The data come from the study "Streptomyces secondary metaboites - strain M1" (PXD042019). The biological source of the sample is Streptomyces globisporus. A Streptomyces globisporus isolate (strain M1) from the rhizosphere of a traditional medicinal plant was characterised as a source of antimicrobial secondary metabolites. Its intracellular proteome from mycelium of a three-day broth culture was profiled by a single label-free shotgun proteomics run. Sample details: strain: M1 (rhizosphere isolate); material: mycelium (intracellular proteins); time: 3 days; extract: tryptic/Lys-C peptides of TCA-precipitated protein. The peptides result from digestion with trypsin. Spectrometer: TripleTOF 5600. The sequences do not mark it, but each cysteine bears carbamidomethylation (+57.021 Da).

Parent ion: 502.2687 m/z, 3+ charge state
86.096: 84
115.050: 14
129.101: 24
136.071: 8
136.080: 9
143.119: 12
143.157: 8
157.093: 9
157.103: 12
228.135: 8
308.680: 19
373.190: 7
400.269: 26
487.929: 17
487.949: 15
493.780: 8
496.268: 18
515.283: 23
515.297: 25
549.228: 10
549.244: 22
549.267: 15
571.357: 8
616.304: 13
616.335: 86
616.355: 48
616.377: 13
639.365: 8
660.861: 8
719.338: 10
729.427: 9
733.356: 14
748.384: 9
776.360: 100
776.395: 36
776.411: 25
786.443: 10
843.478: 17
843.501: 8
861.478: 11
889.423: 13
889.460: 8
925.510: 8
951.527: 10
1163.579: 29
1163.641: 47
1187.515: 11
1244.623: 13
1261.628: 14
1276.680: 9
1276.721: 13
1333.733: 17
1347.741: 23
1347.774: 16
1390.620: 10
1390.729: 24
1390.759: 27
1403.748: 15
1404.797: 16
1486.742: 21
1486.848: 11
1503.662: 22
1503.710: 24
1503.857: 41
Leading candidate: (+43.01)-AYRDLGGLTDRPK, probability 0.65
Observed mass: 1503.784 Da
Ions assigned:
86.096: 84 (immonium L/I)
115.050: 14 (b1)
129.101: 24 (y1-H2O)
136.071: 8 (unassigned)
136.080: 9 (unassigned)
143.119: 12 (unassigned)
143.157: 8 (unassigned)
157.093: 9 (unassigned)
157.103: 12 (unassigned)
228.135: 8 (int. LGG)
308.680: 19 (y5++)
373.190: 7 (unassigned)
400.269: 26 (y3)
487.929: 17 (unassigned)
487.949: 15 (unassigned)
493.780: 8 (unassigned)
496.268: 18 (parent-H2O+++)
515.283: 23 (unassigned)
515.297: 25 (y4)
549.228: 10 (unassigned)
549.244: 22 (b4)
549.267: 15 (unassigned)
571.357: 8 (unassigned)
616.304: 13 (unassigned)
616.335: 86 (y5)
616.355: 48 (unassigned)
616.377: 13 (unassigned)
639.365: 8 (unassigned)
660.861: 8 (unassigned)
719.338: 10 (b6)
729.427: 9 (y6)
733.356: 14 (unassigned)
748.384: 9 (unassigned)
776.360: 100 (b7)
776.395: 36 (unassigned)
776.411: 25 (unassigned)
786.443: 10 (y7)
843.478: 17 (y8)
843.501: 8 (unassigned)
861.478: 11 (unassigned)
889.423: 13 (unassigned)
889.460: 8 (b8)
925.510: 8 (unassigned)
951.527: 10 (unassigned)
1163.579: 29 (unassigned)
1163.641: 47 (unassigned)
1187.515: 11 (unassigned)
1244.623: 13 (b11-NH3)
1261.628: 14 (b11)
1276.680: 9 (unassigned)
1276.721: 13 (unassigned)
1333.733: 17 (unassigned)
1347.741: 23 (unassigned)
1347.774: 16 (unassigned)
1390.620: 10 (unassigned)
1390.729: 24 (y12)
1390.759: 27 (unassigned)
1403.748: 15 (unassigned)
1404.797: 16 (unassigned)
1486.742: 21 (unassigned)
1486.848: 11 (unassigned)
1503.662: 22 (unassigned)
1503.710: 24 (unassigned)
1503.857: 41 (unassigned)